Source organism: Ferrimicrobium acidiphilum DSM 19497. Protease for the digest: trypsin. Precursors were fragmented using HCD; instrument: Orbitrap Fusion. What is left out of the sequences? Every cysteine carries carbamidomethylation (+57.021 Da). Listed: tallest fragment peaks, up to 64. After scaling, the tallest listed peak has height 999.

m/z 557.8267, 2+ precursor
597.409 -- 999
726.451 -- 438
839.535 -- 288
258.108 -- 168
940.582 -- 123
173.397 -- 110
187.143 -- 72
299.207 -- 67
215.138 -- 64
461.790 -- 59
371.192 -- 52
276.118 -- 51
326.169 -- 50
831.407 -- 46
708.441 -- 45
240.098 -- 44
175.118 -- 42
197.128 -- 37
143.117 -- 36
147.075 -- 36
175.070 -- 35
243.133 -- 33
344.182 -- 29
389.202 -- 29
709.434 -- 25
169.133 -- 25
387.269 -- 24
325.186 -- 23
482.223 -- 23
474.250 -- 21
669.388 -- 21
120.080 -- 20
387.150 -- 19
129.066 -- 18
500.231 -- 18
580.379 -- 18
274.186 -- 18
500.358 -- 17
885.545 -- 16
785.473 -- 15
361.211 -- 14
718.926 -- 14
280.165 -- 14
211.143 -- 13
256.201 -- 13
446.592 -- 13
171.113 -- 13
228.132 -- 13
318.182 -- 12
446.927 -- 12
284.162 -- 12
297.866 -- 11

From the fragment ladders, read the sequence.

Charge 2+ and m/z 557.8267 put the neutral mass of the precursor at 1113.639 Da.

With water plus a proton (19.018) as the starting point, the y ladder from the C-terminus reads:
y1 175.118: +156.100 = R
y2 274.186: +99.068 = V
y3 387.269: +113.083 = L/I
y4 500.358: +113.089 = L/I
y5 597.409: +97.051 = P
y6 726.451: +129.042 = E
y7 839.535: +113.084 = L/I
y8 940.582: +101.047 = T
Intact peptide (MH+) less the final y ion: 174.06 = perhaps S + S

b ions: N-terminus first, starting mass one proton (1.007):
b2 175.070: +174.063 = perhaps S + S
b3 276.118: +101.048 = T
b4 389.202: +113.084 = L/I

From these steps alone: {174.063}TLEPLLVR. Leu and Ile weigh the same, so both are written L.

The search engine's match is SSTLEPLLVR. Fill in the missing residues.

The gap of 174.063 is SS, calculated 174.064.
The whole peptide comes to 1113.639 Da, against 1113.639 measured.

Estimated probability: 0.99
Annotated peaks: 147.075 -> a2 | 175.070 -> b2 | 175.118 -> y1 | 187.143 -> internal TL-28 | 197.128 -> internal TL-18 | 211.143 -> internal PL | 215.138 -> internal TL | 243.133 -> internal LE | 258.108 -> b3-18 | 274.186 -> y2 | 276.118 -> b3 | 299.207 -> y5^2 | 326.169 -> internal TLE-18 | 344.182 -> internal TLE | 361.211 -> a4 | 371.192 -> b4-18 | 387.269 -> y3 | 389.202 -> b4 | 461.790 -> y8-18^2 | 500.231 -> b5-18 | 500.358 -> y4 | 580.379 -> y5-17 | 597.409 -> y5 | 708.441 -> y6-18 | 726.451 -> y6 | 839.535 -> y7 | 940.582 -> y8